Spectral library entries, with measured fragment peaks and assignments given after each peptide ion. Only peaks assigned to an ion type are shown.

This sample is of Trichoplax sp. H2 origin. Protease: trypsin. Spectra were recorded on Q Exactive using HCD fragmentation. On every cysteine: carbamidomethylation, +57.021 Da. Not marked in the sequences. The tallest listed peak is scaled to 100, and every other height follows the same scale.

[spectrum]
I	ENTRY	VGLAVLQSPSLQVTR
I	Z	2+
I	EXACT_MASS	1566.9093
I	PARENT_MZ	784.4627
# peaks
peak 129.101 20 (a_2)
peak 175.119 29 (y_1)
peak 242.149 50 (int. GLA)
peak 270.181 48 (b_3)
peak 284.196 9 (int. LAV)
peak 313.222 37 (a_4)
peak 341.218 88 (b_4)
peak 412.290 29 (a_5)
peak 440.286 38 (b_5)
peak 503.292 8 (y_4)
peak 553.370 9 (b_6)
peak 800.463 76 (y_7)
peak 887.494 81 (y_8)
peak 1015.553 66 (y_9)
peak 1128.636 100 (y_10)
peak 1227.702 43 (y_11)
Reliability: secure, 99%

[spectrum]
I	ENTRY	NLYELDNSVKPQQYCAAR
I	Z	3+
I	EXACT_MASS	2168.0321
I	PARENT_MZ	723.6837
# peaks
peak 101.071 2 (immonium Q)
peak 133.043 2 (immonium C(cam))
peak 136.076 50 (immonium Y)
peak 175.119 10 (y_1)
peak 200.139 100 (a_2)
peak 201.123 2 (int. LD-28)
peak 202.084 2 (int. NS)
peak 226.120 2 (int. PQ)
peak 228.134 32 (b_2)
peak 228.169 3 (int. VK)
peak 229.118 2 (int. LD)
peak 230.077 3 (int. DN)
peak 265.117 8 (int. YE-28)
peak 293.112 16 (int. YE)
peak 299.097 3 (int. DNS-18)
peak 317.109 3 (int. DNS)
peak 317.192 2 (y_3)
peak 343.159 2 (int. LDN)
peak 373.186 3 (b_3-18)
peak 391.197 15 (b_3)
peak 416.179 2 (int. DNSV)
peak 477.222 6 (y_4)
peak 497.228 8 (y_8(2+))
peak 561.280 12 (y_9(2+))
peak 640.288 3 (y_5)
peak 711.357 10 (y_12(2+))
peak 768.340 3 (y_6)
peak 768.861 8 (y_13(2+))
peak 825.404 12 (y_14(2+))
peak 880.914 6 (y_15-18(2+))
peak 889.925 3 (y_15(2+))
peak 896.396 2 (y_7)
peak 962.938 3 (y_16-17(2+))
peak 971.456 15 (y_16(2+))
peak 993.455 67 (y_8)
peak 1121.545 16 (y_9)
peak 1220.609 3 (y_10)
Reliability: secure, 99%